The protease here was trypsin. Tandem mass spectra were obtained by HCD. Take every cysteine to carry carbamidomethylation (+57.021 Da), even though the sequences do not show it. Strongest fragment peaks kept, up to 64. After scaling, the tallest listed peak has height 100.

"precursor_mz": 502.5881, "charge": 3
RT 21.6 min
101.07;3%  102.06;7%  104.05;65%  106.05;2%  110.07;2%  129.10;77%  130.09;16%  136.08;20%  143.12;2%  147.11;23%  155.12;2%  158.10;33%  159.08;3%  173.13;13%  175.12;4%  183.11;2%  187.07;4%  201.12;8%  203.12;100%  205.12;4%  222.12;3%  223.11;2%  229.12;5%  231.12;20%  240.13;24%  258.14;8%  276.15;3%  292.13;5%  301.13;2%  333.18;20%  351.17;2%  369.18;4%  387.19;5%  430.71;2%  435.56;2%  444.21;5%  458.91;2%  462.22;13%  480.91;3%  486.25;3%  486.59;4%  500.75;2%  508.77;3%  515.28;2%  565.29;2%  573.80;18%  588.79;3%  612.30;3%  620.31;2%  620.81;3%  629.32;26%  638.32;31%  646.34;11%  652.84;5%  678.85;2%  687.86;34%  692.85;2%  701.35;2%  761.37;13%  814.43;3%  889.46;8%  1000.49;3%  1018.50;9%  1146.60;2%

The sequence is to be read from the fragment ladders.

The precursor m/z of 502.5881 at charge 3+ translates to a neutral mass of 1504.742 Da.

y series | from C-terminus | start H2O + H+ (19.018):
y1 147.11: +128.09 = K
y2 276.15: +129.04 = E
y3 333.18: +57.03 = G
y4 462.22: +129.04 = E
y6 646.34: +184.12 = a gap, perhaps A + L/I
y7 761.37: +115.03 = D
y8 889.46: +128.09 = K
y9 1018.50: +129.04 = E
y10 1146.60: +128.10 = K
Subtract the last y ion from the whole peptide (MH+): 359.15 = a stretch of undetermined residues

Sequence with mass gaps: <359.15>KEKD<184.12>EGEK.

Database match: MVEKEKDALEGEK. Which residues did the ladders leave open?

359.15: MVE, 359.151 by calculation
184.12: AL, 184.121 by calculation
Total: 1504.744 Da calculated, 1504.742 Da from the precursor.

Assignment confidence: almost certain, 99%
Peak assignments:
y1+	147.11
y2+	276.15
y3+	333.18
y4+	462.22
y6+	646.34
y7+	761.37
y8+	889.46
y9+	1018.50
y10+	1146.60
y10++	573.80
y11++	638.32
y12++	687.86
y12+++	458.91
b2+	231.12
b7++	430.71
y1-H2O+	129.10
y1-NH3+	130.09
y2-H2O+	258.14
y4-H2O+	444.21
y6-NH3+	629.32
y9-H2O+	1000.49
y9-H2O++	500.75
y10-NH3++	565.29
y12-H2O++	678.85
a2+	203.12
internal DA-CO	159.08
internal DA	187.07
internal VE-CO	201.12
internal VE	229.12
internal EKE-H2O	369.18
internal EKE	387.19
internal VEKE	486.25
internal EKEK	515.28
immonium E	102.06
immonium M	104.05